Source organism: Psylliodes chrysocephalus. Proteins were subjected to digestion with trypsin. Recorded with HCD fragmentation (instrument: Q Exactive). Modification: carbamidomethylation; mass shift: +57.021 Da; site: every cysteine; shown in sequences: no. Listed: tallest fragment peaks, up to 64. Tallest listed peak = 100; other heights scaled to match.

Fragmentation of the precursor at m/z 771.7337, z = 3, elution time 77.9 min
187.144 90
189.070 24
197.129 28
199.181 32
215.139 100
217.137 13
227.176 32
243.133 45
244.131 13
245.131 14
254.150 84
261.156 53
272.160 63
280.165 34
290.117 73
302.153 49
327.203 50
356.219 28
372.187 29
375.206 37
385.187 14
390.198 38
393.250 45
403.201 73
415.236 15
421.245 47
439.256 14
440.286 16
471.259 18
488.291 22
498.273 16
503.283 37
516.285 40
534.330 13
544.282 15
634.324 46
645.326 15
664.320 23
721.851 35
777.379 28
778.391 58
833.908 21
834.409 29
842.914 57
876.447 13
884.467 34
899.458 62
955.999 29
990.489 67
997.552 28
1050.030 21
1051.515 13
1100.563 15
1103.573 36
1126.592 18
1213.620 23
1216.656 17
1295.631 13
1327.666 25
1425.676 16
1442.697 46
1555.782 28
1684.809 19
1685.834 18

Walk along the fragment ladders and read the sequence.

Given a precursor m/z of 771.7337 and a charge of 3+, the neutral mass equals 2312.179 Da.

y series read C-terminus first; origin at water plus a proton (19.018):
y2 261.156: +242.138 = possibly E + L/I, or K + N
y3 390.198: +129.042 = E
y4 503.283: +113.085 = L/I
y5 634.324: +131.041 = M
y7 884.467: +250.143 = possibly H + L/I
y8 997.552: +113.085 = L/I
y9 1126.592: +129.040 = E
y10 1213.620: +87.028 = S
y11 1327.666: +114.046 = N
y12 1442.697: +115.031 = D
y13 1555.782: +113.085 = L/I
y14 1684.809: +129.027 = E
Whole peptide (MH+) minus the last y ion: 628.38 = residues left unassigned

With a proton (1.007) as the starting point, the b ladder from the N-terminus reads:
b2 215.139: +214.132 = possibly L/I + T
b3 272.160: +57.021 = G
b4 403.201: +131.041 = M
b5 516.285: +113.084 = L/I
b ion 1100.563: +584.278 = residues left unassigned

Across the two ladders, b 516.285 to the complement of y 1684.809: 113.10 = L/I

Combined: [gap 214.132]GMLLELDNSEL[gap 250.143]MLE[gap 242.138]. These steps give only the mass of each gap. Each L may be isoleucine.

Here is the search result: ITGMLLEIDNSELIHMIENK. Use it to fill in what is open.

IT accounts for the 214.132 gap (calc. 214.132).
IH accounts for the 250.143 gap (calc. 250.143).
NK accounts for the 242.138 gap (calc. 242.138).
The peptide's calculated mass is 2312.176 Da.

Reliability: secure, 99%
Fragment annotation: b2 (215.139), a2 (187.144), b3-H2O (254.150), b4 (403.201), int. TGM (290.117), b3 (272.160), y15^2 (899.458), y13^2 (778.391), y14^2 (842.914), y2 (261.156), int. GML (302.153), y12 (1442.697), y5 (634.324), int. LE (243.133), b5 (516.285), y3 (390.198), y4 (503.283), a4 (375.206), y12^2 (721.851), y7 (884.467), int. LL-CO (199.181), int. LL (227.176), y3-H2O (372.187), y14-NH3^2 (834.409), y16^2 (955.999), y13 (1555.782), int. LLE (356.219), b2-H2O (197.129), y8 (997.552), y11 (1327.666), int. GM (189.070), y10 (1213.620), a5 (488.291), y14-H2O^2 (833.908), y18^2 (1050.030), y14 (1684.809), y9 (1126.592), y12-NH3 (1425.676), b5-H2O (498.273), int. GMLL (415.236), b10 (1100.563), int. ML (245.131), b4-H2O (385.187), int. ML-CO (217.137), y2-NH3 (244.131)